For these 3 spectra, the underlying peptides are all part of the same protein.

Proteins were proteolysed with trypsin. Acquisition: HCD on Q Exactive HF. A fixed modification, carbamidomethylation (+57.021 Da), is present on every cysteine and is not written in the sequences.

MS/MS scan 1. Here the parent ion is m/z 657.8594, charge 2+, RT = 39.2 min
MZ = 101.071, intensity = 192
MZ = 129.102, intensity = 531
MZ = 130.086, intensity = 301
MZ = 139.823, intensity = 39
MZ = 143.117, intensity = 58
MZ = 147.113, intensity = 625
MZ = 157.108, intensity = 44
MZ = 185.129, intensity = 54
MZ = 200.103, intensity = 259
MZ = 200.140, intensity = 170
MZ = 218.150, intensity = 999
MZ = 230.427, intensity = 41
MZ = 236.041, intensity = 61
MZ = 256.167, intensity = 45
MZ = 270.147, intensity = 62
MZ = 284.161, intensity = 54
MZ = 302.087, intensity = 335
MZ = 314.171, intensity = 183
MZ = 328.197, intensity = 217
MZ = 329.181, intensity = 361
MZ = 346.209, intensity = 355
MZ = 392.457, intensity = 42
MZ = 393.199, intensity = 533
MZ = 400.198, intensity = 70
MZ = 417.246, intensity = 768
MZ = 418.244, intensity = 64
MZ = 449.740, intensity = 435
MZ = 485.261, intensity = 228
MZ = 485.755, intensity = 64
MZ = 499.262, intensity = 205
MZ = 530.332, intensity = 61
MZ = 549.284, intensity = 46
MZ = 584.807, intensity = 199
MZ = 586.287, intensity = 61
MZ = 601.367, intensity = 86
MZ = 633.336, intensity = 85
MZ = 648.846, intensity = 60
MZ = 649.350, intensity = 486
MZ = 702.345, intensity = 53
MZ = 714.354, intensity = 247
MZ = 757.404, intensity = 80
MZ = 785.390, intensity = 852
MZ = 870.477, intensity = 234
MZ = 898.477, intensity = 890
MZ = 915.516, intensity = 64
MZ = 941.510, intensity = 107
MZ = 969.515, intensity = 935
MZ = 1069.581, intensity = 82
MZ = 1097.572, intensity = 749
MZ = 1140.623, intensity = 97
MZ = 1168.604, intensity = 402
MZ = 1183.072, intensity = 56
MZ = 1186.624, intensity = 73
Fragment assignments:
mz,ion
147.113,y1
218.150,y2
346.209,y3
417.246,y4
530.332,y5
601.367,y6
400.198,b3
499.262,b4
714.354,b6
785.390,b7
393.199,b7²⁺
898.477,b8
449.740,b8²⁺
969.515,b9
485.261,b9²⁺
1097.572,b10
549.284,b10²⁺
1168.604,b11
584.807,b11²⁺
129.102,y1-H2O
130.086,y1-NH3
200.140,y2-H2O
328.197,y3-H2O
329.181,y3-NH3
870.477,a8
1069.581,a10
649.350,precursor-NH3²⁺
185.129,internal AI
200.103,internal QA
256.167,internal AIA
101.071,imm Q
Sequence: RNEVSQAIAQAK (99%)

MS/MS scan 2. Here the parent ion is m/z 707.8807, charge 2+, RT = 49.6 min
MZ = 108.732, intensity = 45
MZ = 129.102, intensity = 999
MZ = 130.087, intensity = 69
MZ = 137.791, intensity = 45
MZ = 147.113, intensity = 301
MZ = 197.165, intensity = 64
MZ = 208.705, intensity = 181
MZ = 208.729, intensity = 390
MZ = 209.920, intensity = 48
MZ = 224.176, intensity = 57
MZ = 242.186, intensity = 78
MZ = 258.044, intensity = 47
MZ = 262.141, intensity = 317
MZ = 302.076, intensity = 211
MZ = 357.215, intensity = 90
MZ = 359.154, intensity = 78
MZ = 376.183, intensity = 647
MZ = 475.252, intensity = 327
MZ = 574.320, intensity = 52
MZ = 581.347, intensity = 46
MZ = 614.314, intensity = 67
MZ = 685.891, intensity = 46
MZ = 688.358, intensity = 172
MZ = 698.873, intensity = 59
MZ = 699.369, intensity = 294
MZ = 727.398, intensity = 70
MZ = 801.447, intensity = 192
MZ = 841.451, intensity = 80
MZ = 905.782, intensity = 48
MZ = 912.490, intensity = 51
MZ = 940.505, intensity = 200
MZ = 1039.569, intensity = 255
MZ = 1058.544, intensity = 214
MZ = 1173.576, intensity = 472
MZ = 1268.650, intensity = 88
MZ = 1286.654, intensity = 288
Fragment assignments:
mz,ion
147.113,y1
262.141,y2
376.183,y3
475.252,y4
574.320,y5
688.358,y6
801.447,y7
1058.544,y9
1173.576,y10
1286.654,y11
242.186,b2
357.215,b3
614.314,b5
727.398,b6
841.451,b7
940.505,b8
1039.569,b9
1268.650,b11
129.102,y1-H2O
130.087,y1-NH3
359.154,y3-NH3
224.176,b2-H2O
698.873,precursor-H2O²⁺
699.369,precursor-NH3²⁺
Sequence: KLDEQLNVVNDK (99%)

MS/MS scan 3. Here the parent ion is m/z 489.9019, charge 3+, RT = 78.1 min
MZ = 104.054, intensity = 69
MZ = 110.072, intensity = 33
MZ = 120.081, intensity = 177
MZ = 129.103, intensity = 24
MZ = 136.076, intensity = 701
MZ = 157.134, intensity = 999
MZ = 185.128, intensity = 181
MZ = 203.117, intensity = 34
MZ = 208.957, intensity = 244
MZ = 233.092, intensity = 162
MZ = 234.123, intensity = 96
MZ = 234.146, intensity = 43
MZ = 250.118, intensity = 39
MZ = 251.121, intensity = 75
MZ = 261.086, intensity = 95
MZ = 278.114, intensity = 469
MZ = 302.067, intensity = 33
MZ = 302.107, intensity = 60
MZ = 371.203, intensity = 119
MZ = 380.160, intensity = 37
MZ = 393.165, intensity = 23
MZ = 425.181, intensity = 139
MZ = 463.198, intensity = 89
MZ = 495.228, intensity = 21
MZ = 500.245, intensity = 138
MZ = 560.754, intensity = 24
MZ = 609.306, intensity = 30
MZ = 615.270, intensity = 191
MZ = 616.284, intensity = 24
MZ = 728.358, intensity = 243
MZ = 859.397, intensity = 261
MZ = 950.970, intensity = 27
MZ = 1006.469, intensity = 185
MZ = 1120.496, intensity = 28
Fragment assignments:
mz,ion
234.146,y2
371.203,y3
500.245,y4
615.270,y5
728.358,y6
859.397,y7
1006.469,y8
1120.496,y9
560.754,y9²⁺
185.128,b2
609.306,b5
129.103,y1-H2O
495.228,y8-NH3²⁺
157.134,a2
250.118,internal YN-CO
278.114,internal YN
425.181,internal YNF
104.054,imm M
110.072,imm H
120.081,imm F
136.076,imm Y
Sequence: AIYNFMLDEHSK (99%)

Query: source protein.
Serine--tRNA ligase (serS, A0A3Q8CB08, Liquorilactobacillus hordei).

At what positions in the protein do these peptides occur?
RNEVSQAIAQAK (52-63), KLDEQLNVVNDK (85-96), AIYNFMLDEHSK (176-187).

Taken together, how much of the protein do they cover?
In residues: 36 of 422, or 9%.